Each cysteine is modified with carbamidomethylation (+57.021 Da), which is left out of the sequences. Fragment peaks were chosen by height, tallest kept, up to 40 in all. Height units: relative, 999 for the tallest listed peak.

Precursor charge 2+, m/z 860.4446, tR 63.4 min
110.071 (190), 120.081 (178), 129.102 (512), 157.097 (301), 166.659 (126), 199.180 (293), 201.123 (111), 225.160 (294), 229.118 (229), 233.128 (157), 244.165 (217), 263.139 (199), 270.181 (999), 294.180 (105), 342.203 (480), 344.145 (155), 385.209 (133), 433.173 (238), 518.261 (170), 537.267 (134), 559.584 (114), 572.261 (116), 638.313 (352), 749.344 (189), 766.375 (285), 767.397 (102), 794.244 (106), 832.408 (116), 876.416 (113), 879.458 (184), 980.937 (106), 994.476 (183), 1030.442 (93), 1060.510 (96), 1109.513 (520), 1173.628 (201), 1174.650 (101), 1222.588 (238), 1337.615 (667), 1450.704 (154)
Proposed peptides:
1. GVLLDIDDLQTNQ[+0.9840]FK 0.50
2. GVLLDIDDLQTN[+0.9840]QFK 0.45
Same sequence; the site is what is uncertain.
Protein's organism: Homo sapiens
Ions assigned under the best match:
m/z 120.081: imm F
m/z 129.102: a(2)
m/z 157.097: b(2)
m/z 201.123: internal LD-CO
m/z 229.118: internal LD
m/z 270.181: b(3)
m/z 294.180: y(2)
m/z 342.203: internal LLD
m/z 344.145: internal DID
m/z 537.267: y(4)
m/z 638.313: y(5)
m/z 749.344: y(6)-NH3
m/z 766.375: y(6)
m/z 879.458: y(7)
m/z 994.476: y(8)
m/z 1109.513: y(9)
m/z 1222.588: y(10)
m/z 1337.615: y(11)
m/z 1450.704: y(12)

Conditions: The sample was prepared from Homo sapiens. The sample: clinical group: histologically normal; time: adult; material: liver; extract: basic reversed-phase peptide fractionation; method: basic reversed-phase fractionation, LTQ Orbitrap Velos; fraction: 24. Protease for the digest: trypsin. Fragmentation type: HCD.